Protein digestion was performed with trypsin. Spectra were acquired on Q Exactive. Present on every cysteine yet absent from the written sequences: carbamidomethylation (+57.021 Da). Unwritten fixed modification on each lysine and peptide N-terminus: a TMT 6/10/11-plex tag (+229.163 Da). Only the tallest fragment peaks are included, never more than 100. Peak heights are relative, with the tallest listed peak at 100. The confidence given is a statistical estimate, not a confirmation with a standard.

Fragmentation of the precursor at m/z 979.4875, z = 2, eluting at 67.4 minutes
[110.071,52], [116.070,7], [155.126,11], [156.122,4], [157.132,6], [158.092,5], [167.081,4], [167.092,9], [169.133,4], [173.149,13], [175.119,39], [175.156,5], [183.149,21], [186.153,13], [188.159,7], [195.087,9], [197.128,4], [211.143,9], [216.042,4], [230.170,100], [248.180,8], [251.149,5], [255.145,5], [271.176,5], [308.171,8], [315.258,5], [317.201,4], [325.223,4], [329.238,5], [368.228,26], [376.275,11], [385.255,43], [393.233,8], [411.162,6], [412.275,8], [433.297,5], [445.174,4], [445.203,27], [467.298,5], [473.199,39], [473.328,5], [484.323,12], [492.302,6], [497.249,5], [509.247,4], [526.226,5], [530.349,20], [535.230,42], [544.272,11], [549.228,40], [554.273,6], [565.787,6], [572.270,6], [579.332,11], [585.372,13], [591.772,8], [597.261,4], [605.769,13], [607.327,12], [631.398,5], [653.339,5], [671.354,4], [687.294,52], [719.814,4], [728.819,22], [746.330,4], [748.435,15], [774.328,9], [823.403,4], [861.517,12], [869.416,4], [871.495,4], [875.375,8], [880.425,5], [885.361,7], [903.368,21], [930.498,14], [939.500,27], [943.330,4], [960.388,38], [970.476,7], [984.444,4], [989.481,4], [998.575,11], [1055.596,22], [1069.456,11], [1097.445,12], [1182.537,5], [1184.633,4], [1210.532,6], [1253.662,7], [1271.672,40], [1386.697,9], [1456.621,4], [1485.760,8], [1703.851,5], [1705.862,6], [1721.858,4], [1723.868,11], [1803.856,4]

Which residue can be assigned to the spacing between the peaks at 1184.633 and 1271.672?
A difference of 87.039 is observed; it matches serine (S), residue mass 87.032.

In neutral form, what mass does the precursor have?
Neutral mass: 1956.960 Da; formula: (m/z − 1.00728) × 2.

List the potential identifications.
1. Y[+79.9663]VDSEGHLYTVPIR (near certain)

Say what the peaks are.
175.119 y(1) +R; 385.255 y(3) +PI; 484.323 y(4) +V; 585.372 y(5) +T; 748.435 y(6) +Y; 861.517 y(7) +L; 998.575 y(8) +H; 1055.596 y(9) +G; 1184.633 y(10) +E; 1271.672 y(11) +S; 1386.697 y(12) +D; 1485.760 y(13) +V; 473.199 b(1) +Y[+79.9663]; 572.270 b(2) +V; 687.294 b(3) +D; 774.328 b(4) +S; 903.368 b(5) +E; 960.388 b(6) +G; 1097.445 b(7) +H; 549.228 b(7)^2+; 1210.532 b(8) +L; 605.769 b(8)^2+; 158.092 y(1)-NH3; 271.176 y(2)-NH3; 368.228 y(3)-NH3; 467.298 y(4)-NH3; 1253.662 y(11)-H2O; 885.361 b(5)-H2O; 1456.621 b(10)-H2O; 728.819 b(10)-H2O^2+; 445.203 a(1); 544.272 a(2); 746.330 a(4); 875.375 a(5); 1069.456 a(7); 1182.537 a(8); 930.498 parent-H3PO4^2+; 970.476 parent-H2O^2+; 167.092 internal-GH-CO; 169.133 internal-VP-CO; 183.149 internal-PI-CO; 195.087 internal-GH; 197.128 internal-VP; 211.143 internal-PI; 251.149 internal-HL; 308.171 internal-GHL; 411.162 internal-SEGH; 110.071 Imm-H; 216.042 Imm-Y(ph); 230.170 intact tag

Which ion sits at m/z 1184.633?
The peak at m/z 1184.633 comes from y(10), that is, the last 10 residues (EGHLYTVPIR), charge 1+.

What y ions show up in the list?
y1, y3, y4, y5, y6, y7, y8, y9, y10, y11, y12 and y13.

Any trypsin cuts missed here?
No missed sites.